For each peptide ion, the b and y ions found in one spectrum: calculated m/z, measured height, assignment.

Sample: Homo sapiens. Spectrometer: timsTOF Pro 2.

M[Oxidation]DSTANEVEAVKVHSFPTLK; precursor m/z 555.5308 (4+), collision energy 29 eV
(260.197,58) [y2]
(263.070,53) [b2]
(350.102,24) [b3]
(415.232,25) [y7++]
(451.149,81) [b4]
(458.297,23) [y4]
(464.766,71) [y8++]
(522.186,36) [b5]
(528.814,100) [y9++]
(578.348,36) [y10++]
(605.366,24) [y5]
(613.866,59) [y11++]
(636.229,49) [b6]
(678.388,48) [y12++]
(692.398,10) [y6]
(765.272,10) [b7]
(829.457,45) [y7]
(928.525,21) [y8]
(1056.620,54) [y9]

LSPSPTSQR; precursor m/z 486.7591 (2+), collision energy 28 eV
(201.123,22) [b2]
(385.208,22) [b4]
(390.210,33) [y3]
(491.257,46) [y4]
(588.310,100) [y5]
(675.342,86) [y6]
(772.395,45) [y7]

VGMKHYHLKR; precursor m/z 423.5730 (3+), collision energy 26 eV
(277.182,100) [y4++]
(303.214,37) [y2]
(416.298,52) [y3]
(427.243,42) [y6++]
(491.291,65) [y7++]
(553.292,29) [b5]
(553.357,58) [y4]
(556.811,26) [y8++]
(585.322,60) [y9++]
(716.420,23) [y5]
(853.479,27) [y6]
(981.574,42) [y7]

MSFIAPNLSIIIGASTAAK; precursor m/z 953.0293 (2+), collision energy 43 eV
(219.080,16) [b2]
(366.148,34) [b3]
(390.235,26) [y4]
(477.267,10) [y5]
(479.232,33) [b4]
(548.304,9) [y6]
(550.269,33) [b5]
(605.325,62) [y7]
(647.322,3) [b6]
(718.409,29) [y8]
(761.365,7) [b7]
(831.493,17) [y9]
(874.449,4) [b8]
(944.578,8) [y10]
(961.481,17) [b9]
(1031.609,26) [y11]
(1074.565,14) [b10]
(1144.694,7) [y12]
(1187.649,8) [b11]
(1258.737,7) [y13]
(1355.789,100) [y14]
(1357.755,20) [b13]
(1426.826,20) [y15]
(1539.911,7) [y16]

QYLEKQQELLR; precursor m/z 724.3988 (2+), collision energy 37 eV
(401.287,63) [y3]
(530.330,100) [y4]
(658.388,66) [y5]
(786.447,71) [y6]
(914.542,48) [y7]
(1043.584,56) [y8]
(1156.668,52) [y9]

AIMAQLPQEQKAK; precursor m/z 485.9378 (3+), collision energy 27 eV
(346.245,7) [y3]
(387.206,7) [b4]
(414.732,53) [y7++]
(474.303,7) [y4]
(535.304,35) [y9++]
(570.822,9) [y10++]
(603.346,24) [y5]
(628.349,7) [b6]
(636.342,7) [y11++]
(731.405,7) [y6]
(828.457,100) [y7]
(941.541,17) [y8]
(1069.600,7) [y9]
(1140.637,16) [y10]

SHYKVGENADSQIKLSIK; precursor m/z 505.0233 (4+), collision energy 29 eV
(260.197,89) [y2]
(347.229,37) [y3]
(388.162,55) [b3]
(401.198,29) [b7++]
(458.220,88) [b8++]
(458.795,49) [y8++]
(460.313,55) [y4]
(493.738,50) [b9++]
(516.257,51) [b4]
(516.308,100) [y9++]
(551.252,29) [b10++]
(588.408,29) [y5]
(594.768,13) [b11++]
(615.325,66) [b5]
(658.797,37) [b12++]
(672.346,76) [b6]
(701.492,16) [y6]
(701.880,33) [y13++]
(715.339,14) [b13++]
(751.415,61) [y14++]
(801.389,51) [b7]

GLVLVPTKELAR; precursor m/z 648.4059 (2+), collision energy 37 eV
(270.181,23) [b3]
(359.240,31) [y3]
(383.265,36) [b4]
(482.334,52) [b5]
(488.283,42) [y4]
(616.378,20) [y5]
(717.425,58) [y6]
(814.478,100) [y7]
(913.547,46) [y8]
(1026.631,12) [y9]
(1125.699,13) [y10]

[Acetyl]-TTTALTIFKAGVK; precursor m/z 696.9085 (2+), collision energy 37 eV
(374.240,60) [y4]
(502.335,32) [y5]
(530.282,6) [b5]
(631.330,44) [b6]
(649.403,51) [y6]
(744.414,14) [b7]
(762.487,100) [y7]

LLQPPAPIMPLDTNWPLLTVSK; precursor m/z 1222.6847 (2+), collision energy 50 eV
(355.234,34) [b3]
(434.261,46) [y4]
(452.287,34) [b4]
(547.345,100) [y5]
(620.377,67) [b6]
(757.482,49) [y7]
(943.561,37) [y8]
(961.554,18) [b9]
(1058.607,15) [b10]
(1158.652,63) [y10]
(1483.816,16) [y13]

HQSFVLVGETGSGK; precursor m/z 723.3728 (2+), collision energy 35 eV
(266.125,62) [b2]
(348.188,20) [y4]
(353.157,20) [b3]
(449.235,36) [y5]
(500.225,23) [b4]
(578.278,47) [y6]
(599.294,65) [b5]
(635.299,100) [y7]
(712.378,49) [b6]
(734.368,69) [y8]
(811.446,10) [b7]
(847.452,9) [y9]
(868.468,23) [b8]
(946.520,21) [y10]
(997.510,21) [b9]
(1093.589,69) [y11]
(1180.621,39) [y12]
(1308.679,25) [y13]

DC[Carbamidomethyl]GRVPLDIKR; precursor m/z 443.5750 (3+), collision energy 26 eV
(276.065,45) [b2]
(303.214,60) [y2]
(343.158,35) [b6++]
(371.235,46) [y6++]
(416.298,48) [y3]
(489.187,32) [b4]
(527.330,35) [y9++]
(531.325,100) [y4]
(588.256,43) [b5]
(607.345,49) [y10++]
(644.409,26) [y5]
(741.462,30) [y6]
(798.393,55) [b7]
(913.420,12) [b8]

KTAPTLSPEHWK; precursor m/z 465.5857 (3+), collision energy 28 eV
(333.192,26) [y2]
(348.677,100) [y5++]
(392.193,36) [y6++]
(463.253,55) [b9++]
(470.251,55) [y3]
(499.259,12) [y8++]
(499.287,48) [b5]
(547.785,26) [y9++]
(599.294,48) [y4]
(612.372,12) [b6]
(696.346,60) [y5]
(783.378,30) [y6]